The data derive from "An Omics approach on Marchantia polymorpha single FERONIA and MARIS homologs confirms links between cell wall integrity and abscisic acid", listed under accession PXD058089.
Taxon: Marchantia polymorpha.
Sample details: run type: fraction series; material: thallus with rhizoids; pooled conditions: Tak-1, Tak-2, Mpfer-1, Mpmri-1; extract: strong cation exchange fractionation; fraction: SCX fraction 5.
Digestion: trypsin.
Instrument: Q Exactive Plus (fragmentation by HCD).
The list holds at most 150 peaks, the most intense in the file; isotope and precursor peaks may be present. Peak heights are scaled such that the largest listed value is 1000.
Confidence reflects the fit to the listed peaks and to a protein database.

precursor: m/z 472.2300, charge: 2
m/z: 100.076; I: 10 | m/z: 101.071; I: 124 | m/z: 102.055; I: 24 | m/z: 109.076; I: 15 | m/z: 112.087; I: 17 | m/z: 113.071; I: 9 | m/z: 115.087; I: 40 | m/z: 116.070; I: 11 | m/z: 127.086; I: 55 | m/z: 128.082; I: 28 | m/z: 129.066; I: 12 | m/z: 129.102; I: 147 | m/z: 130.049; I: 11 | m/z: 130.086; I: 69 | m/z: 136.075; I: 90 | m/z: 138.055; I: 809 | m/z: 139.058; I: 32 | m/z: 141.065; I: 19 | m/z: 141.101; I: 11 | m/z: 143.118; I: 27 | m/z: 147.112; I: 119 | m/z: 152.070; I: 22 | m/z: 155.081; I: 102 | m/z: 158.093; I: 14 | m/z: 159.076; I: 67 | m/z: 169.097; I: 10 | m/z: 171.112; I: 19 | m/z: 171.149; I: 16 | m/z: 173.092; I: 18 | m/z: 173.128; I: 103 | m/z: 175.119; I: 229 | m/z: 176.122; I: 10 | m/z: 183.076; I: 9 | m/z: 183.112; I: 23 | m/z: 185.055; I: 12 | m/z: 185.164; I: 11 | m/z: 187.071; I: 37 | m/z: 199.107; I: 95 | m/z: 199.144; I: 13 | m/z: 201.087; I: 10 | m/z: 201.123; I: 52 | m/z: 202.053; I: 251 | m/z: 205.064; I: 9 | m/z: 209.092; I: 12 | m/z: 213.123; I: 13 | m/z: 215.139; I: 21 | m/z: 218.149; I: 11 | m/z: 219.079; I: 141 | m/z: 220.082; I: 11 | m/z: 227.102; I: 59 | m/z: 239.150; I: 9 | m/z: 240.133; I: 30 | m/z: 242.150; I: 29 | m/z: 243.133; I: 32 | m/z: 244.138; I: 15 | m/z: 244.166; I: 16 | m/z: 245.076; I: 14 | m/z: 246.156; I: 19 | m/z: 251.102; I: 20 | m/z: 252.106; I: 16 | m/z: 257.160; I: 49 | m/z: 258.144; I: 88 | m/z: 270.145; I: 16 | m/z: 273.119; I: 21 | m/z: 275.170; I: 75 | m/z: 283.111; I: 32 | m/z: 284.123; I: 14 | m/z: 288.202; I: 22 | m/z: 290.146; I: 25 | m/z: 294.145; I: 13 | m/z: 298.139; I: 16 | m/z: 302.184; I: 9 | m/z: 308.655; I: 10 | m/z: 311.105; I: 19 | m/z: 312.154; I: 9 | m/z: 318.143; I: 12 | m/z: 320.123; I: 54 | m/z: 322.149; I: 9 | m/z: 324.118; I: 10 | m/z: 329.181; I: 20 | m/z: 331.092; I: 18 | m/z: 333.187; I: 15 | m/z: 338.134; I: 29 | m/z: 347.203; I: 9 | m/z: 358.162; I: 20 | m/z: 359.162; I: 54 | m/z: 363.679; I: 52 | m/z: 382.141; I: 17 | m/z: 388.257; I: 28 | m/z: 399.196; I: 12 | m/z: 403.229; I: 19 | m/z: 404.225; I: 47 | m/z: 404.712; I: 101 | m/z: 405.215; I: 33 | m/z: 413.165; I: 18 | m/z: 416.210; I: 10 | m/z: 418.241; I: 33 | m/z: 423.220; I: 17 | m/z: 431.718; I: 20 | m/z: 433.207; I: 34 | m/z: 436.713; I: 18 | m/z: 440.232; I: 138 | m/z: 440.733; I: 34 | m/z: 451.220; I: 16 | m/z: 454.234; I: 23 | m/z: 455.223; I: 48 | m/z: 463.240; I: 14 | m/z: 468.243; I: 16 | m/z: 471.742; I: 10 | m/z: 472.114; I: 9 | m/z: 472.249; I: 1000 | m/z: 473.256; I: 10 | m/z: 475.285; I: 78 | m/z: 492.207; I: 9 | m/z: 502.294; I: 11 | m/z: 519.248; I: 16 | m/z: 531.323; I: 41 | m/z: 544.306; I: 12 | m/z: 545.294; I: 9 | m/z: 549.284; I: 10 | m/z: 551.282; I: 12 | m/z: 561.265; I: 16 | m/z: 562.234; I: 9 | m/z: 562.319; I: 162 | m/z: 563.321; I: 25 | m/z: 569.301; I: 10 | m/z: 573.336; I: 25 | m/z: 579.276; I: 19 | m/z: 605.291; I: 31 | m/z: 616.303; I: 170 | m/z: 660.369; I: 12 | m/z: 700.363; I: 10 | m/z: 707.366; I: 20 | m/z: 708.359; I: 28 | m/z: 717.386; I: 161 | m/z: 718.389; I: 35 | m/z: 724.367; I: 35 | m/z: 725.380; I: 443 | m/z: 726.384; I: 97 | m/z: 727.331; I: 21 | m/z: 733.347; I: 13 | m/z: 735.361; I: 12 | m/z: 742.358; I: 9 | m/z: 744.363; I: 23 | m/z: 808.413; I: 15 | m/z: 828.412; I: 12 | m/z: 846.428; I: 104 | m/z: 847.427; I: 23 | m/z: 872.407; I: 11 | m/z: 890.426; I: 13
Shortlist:
1. AM(ox)YSSLQK, 99%
Modifications: oxidation on M2 | Elemental formula: C40H66N10O14S | Theoretical neutral mass: 942.4481 Da | Precursor error: -2.8 ppm | Backbone bonds with an ion: 7 of 7 | Protein: Metallo-beta-lactamase domain-containing protein (AXG93_3960s1260, A0A176VJW4)
Fragment annotation: 147.112 y1, 275.170 y2, 388.257 y3, 475.285 y4, 562.319 y5, 725.380 y6, 872.407 y7, 436.713 y7^2+, 219.079 b2, 382.141 b3, 129.102 y1-H2O, 130.086 y1-NH3, 257.160 y2-H2O, 258.144 y2-NH3, 544.306 y5-H2O, 545.294 y5-NH3, 707.366 y6-H2O, 708.359 y6-NH3, 808.413 y7-CH4SO, 404.712 y7-CH4SO^2+, 155.081 b2-CH4SO, 318.143 b3-CH4SO, 492.207 b5-CH4SO, 605.291 b6-CH4SO, 733.347 b7-CH4SO, 440.232 p-CH4SO^2+, 320.123 internal YSS-H2O, 338.134 internal YSS, 416.210 internal SSLQ, 451.220 internal YSSL, 101.071 Imm-Q, 136.075 Imm-Y, 220.082 b2 M+1, 405.215 y7-CH4SO^2+ M+1, 440.733 p-CH4SO^2+ M+1, 563.321 y5 M+1, 726.384 y6 M+1
Likely co-fragmented peptide: SLQPDASAR (2+, m/z 472.74): 175.119 y1, 201.123 b2, 246.156 y2, 329.181 b3, 333.187 y3, 404.225 y4, 519.248 y5, 616.303 y6, 744.363 y7